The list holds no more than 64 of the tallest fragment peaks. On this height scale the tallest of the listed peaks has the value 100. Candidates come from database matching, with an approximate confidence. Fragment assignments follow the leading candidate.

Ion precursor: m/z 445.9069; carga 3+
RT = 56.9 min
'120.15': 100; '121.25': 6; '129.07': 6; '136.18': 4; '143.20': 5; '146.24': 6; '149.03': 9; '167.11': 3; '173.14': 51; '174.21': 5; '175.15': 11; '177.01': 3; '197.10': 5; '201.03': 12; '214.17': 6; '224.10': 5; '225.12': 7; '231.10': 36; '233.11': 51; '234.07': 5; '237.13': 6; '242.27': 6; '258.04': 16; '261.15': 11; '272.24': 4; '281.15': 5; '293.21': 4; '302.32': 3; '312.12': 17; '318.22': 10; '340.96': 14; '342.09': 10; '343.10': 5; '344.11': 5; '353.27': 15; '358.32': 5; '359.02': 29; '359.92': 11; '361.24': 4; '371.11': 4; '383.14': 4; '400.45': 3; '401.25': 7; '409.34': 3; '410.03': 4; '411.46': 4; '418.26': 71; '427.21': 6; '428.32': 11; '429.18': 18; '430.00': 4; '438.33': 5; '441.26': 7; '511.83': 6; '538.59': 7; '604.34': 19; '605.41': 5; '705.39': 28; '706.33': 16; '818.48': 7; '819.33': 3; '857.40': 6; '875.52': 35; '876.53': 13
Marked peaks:
175.15  y1 +R
312.12  y2 +H
441.26  y3 +E
604.34  y4 +Y
705.39  y5 +T
353.27  y5(2+)
818.48  y6 +L
875.52  y7 +G
438.33  y7(2+)
261.15  b2 +FL
231.10  b4(2+) +SL
233.11  a2
120.15  immonium F
136.18  immonium Y
605.41  y4 isotope
706.33  y5 isotope
819.33  y6 isotope
876.53  y7 isotope
Candidate peptides:
1) FLSLGLTYEHR, 0.99
Molecular formula: C62H94N16O17 | Monoisotopic mass: 1334.6983 Da | Precursor mass error: +0.4 ppm | Share of listed intensity explained: 47% | Backbone bonds with an ion: 8 of 10 | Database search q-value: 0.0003 | Protein match: Isocitrate dehydrogenase [NADP] (icd, A0A1S1P833) | Organism: Methylorubrum extorquens | Measured neutral mass: 1334.699 Da

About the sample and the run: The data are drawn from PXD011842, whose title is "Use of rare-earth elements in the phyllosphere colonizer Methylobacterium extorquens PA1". Sample species: Methylorubrum extorquens PA1. Sample conditions: strain: PA1; material: bacterial cells. Digestion of the proteins employed trypsin. The fragmentation method was HCD, and the measurements were made on Orbitrap Fusion. Expect fragment mass errors of up to 0.5 m/z.